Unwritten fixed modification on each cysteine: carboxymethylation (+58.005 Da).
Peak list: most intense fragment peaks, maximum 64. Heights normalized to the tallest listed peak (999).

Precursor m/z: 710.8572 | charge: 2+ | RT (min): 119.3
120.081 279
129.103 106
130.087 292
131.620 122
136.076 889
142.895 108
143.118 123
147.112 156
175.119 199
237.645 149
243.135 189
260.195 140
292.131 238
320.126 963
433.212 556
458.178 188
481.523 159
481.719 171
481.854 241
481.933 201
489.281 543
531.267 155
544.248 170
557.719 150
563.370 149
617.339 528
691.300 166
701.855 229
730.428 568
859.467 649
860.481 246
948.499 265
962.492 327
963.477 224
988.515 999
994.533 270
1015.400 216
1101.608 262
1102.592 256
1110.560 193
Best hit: [+27.9949]-QYLEELQSVQR
Confidence in the match: strong, 90%
PTMs: formylation on the N-terminus
Formula: C61H97N17O22
Mass error: +0.3 ppm
Matched intensity: 59%
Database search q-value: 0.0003
Protein match: Myosin phosphatase Rho-interacting protein (MPRIP, Q6WCQ1)
Protein positions: 808-818
Observed mass: 1419.700 Da
Peak identities:
m/z 136.08: immonium Y
m/z 175.12: y1
m/z 243.14: int. LE
m/z 292.13: a2
m/z 320.13: b2
m/z 433.21: b3
m/z 489.28: y4
m/z 544.25: b4-H2O
m/z 617.34: y5
m/z 691.30: b5
m/z 701.86: p-H2O++
m/z 730.43: y6
m/z 859.47: y7
m/z 988.52: y8
m/z 1101.61: y9

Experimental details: The sample comes from Homo sapiens. Conditions of this sample: material: immortalized podocytes, streptavidin pulldown; treatment: BioID bait Rac1; genotype: wild type. The digest was prepared with trypsin. Note that the instrument was Orbitrap Fusion.